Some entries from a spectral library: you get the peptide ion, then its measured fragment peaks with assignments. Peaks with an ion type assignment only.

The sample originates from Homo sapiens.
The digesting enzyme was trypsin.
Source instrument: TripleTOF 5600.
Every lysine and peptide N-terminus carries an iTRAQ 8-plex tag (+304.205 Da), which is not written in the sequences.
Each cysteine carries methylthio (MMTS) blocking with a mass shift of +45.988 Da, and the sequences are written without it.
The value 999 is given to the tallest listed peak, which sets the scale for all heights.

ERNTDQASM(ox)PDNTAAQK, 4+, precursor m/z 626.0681
185.090   160 = int(PD-CO)
213.086   279 = int(PD)
327.130   322 = int(PDN)
434.255   131 = b1
451.317   999 = y1
460.737   392 = b5++
524.768   214 = b6++
560.287   179 = b7++
562.349   665 = y2-NH3
579.371   516 = y2
594.800   308 = b8-H2O++
603.802   355 = b8++
650.415   591 = y3
677.327   302 = b9++
704.418   71 = y4-NH3
721.445   249 = y4
890.896   71 = b13++
917.916   71 = b14-NH3++
919.499   90 = y6-NH3
920.473   161 = b5
936.533   71 = y6
1335.618   195 = b9-H2O
1762.794   300 = b13-H2O
1780.806   107 = b13
Chance of being right: 0.99

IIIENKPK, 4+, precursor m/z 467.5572
305.212   559 = whole tag
390.300   173 = a1
418.296   999 = b1
451.317   448 = y1
503.386   46 = a2
531.378   585 = b2
548.371   150 = y2
644.461   108 = b3
676.395   52 = int(ENK)
773.505   77 = b4
1319.846   92 = b6
Chance of being right: 0.99